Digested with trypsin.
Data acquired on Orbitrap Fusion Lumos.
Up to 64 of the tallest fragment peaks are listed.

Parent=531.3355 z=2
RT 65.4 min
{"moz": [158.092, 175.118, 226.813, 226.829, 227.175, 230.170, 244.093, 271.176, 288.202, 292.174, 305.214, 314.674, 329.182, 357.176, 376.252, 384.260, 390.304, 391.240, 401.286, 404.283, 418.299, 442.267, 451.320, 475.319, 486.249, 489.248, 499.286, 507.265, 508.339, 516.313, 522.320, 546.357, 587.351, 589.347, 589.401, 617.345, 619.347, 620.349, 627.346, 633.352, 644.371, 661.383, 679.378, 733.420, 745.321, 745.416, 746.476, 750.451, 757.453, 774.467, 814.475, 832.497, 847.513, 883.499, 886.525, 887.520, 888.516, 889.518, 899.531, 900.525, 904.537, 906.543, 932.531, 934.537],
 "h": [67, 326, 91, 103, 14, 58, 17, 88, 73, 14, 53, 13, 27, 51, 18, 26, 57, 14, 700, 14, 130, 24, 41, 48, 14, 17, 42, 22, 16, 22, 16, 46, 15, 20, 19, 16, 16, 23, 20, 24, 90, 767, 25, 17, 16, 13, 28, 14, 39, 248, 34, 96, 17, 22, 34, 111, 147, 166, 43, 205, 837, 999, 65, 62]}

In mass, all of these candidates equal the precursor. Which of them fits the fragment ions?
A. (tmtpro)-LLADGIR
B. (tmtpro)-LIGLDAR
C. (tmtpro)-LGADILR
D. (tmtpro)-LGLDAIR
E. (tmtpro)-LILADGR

(tmtpro)-LGADILR, listed as C. Matched b and y fragment ions: 5 for A, 3 for B, 11 for C, 7 for D and 3 for E.

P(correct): 85%
Lower-ranked matches: (tmtpro)-LGADLLR - 10%
Peak labels for the leading candidate: y_1-17 158.092, y_1 175.118, int IL 227.175, int GAD 244.093, y_2-17 271.176, y_2 288.202, cleaved tag 305.214, int GADI 357.176, y_3-17 384.260, a_1 390.304, y_3 401.286, b_1 418.299, b_2 475.319, y_4-17 499.286, y_4 516.313, b_3 546.357, y_5 587.351, y_6-17 627.346, y_6 644.371, b_4 661.383, a_5 746.476, b_5 774.467